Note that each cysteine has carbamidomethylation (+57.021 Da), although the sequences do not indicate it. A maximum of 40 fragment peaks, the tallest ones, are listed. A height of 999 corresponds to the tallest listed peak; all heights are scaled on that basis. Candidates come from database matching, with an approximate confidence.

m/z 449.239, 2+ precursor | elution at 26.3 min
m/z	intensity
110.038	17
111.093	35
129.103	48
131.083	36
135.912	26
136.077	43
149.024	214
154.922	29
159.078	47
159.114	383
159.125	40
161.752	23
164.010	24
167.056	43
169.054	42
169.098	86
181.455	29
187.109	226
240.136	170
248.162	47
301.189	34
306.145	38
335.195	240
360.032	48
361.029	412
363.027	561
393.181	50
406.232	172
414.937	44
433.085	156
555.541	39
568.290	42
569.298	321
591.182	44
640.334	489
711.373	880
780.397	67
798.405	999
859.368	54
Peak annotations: {"248.16": "y2 +TK", "335.20": "y3 +S", "406.23": "y4 +A", "569.30": "y5 +Y", "640.33": "y6 +A", "711.37": "y7 +A", "798.41": "y8 +S", "187.11": "b2 +VS", "129.10": "y1-H2O", "780.40": "y8-H2O", "169.10": "b2-H2O", "240.14": "b3-H2O", "159.11": "a2", "131.08": "internal-SA-CO", "159.08": "internal-SA", "306.15": "internal-AAY", "393.18": "internal-SAAY", "136.08": "imm Y"}
Candidate: VSAAYASTK (firm, 99%)
Molecular formula: C39H64N10O14 | Matched intensity: 69% | Protein: Perilipin-3 (PLIN3, O60664) | Neutral mass: 896.463 Da

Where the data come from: Organism of origin: Homo sapiens. MS/MS fragmentation: HCD.